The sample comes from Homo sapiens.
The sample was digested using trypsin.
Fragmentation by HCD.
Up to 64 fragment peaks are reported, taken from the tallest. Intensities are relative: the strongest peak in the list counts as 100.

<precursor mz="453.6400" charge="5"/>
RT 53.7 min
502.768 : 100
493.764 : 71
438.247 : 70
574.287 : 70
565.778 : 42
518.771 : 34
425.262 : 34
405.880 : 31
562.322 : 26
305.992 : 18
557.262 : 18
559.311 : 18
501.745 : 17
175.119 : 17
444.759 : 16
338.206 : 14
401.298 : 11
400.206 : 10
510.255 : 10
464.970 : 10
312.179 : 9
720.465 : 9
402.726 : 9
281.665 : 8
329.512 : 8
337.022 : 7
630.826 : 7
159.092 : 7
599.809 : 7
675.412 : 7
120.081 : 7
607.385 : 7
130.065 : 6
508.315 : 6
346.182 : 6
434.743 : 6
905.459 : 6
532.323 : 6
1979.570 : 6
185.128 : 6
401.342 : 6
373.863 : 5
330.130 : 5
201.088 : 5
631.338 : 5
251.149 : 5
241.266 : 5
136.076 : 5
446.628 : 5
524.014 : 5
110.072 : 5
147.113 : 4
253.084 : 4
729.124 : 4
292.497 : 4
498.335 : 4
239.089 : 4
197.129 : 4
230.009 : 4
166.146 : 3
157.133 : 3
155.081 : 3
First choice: GPAHDKLWNQLEAEIHLHR 99%
Theoretical neutral mass: 2263.1610 Da | Share of listed intensity explained: 65% | Protein match: Golgi-associated PDZ and coiled-coil motif-containing protein (GOPC, Q9HD26) | Protein positions: 230-248 | Protein's organism: Homo sapiens | Measured neutral mass: 2263.164 Da | Residues whose order the peaks leave open: G1-P2, A3-W8
Marked peaks:
502.768 : 100 y(8)^2
493.764 : 71 y(8)-18^2
438.247 : 70 y(7)^2
574.287 : 70 b(10)^2
565.778 : 42 b(10)-17^2
518.771 : 34 unassigned
425.262 : 34 y(3)
405.880 : 31 unassigned
562.322 : 26 y(4)
305.992 : 18 unassigned
557.262 : 18 unassigned
559.311 : 18 y(9)^2
501.745 : 17 b(9)-17^2
175.119 : 17 y(1)
444.759 : 16 unassigned
338.206 : 14 y(5)^2
401.298 : 11 unassigned
400.206 : 10 unassigned
510.255 : 10 b(9)^2
464.970 : 10 unassigned
312.179 : 9 y(2)
720.465 : 9 unassigned
402.726 : 9 y(6)^2
281.665 : 8 y(4)^2
329.512 : 8 unassigned
337.022 : 7 unassigned
630.826 : 7 b(11)^2
159.092 : 7 W immonium
599.809 : 7 unassigned
675.412 : 7 y(5)
120.081 : 7 unassigned
607.385 : 7 unassigned
130.065 : 6 unassigned
508.315 : 6 unassigned
346.182 : 6 unassigned
434.743 : 6 unassigned
905.459 : 6 b(8)
532.323 : 6 unassigned
1979.570 : 6 unassigned
185.128 : 6 unassigned
401.342 : 6 unassigned
373.863 : 5 unassigned
330.130 : 5 int(EAE)
201.088 : 5 int(EA)
631.338 : 5 unassigned
251.149 : 5 int(IH)
241.266 : 5 unassigned
136.076 : 5 unassigned
446.628 : 5 unassigned
524.014 : 5 unassigned
110.072 : 5 H immonium
147.113 : 4 unassigned
253.084 : 4 unassigned
729.124 : 4 unassigned
292.497 : 4 y(7)^3
498.335 : 4 unassigned
239.089 : 4 unassigned
197.129 : 4 unassigned
230.009 : 4 unassigned
166.146 : 3 unassigned
157.133 : 3 unassigned
155.081 : 3 b(2)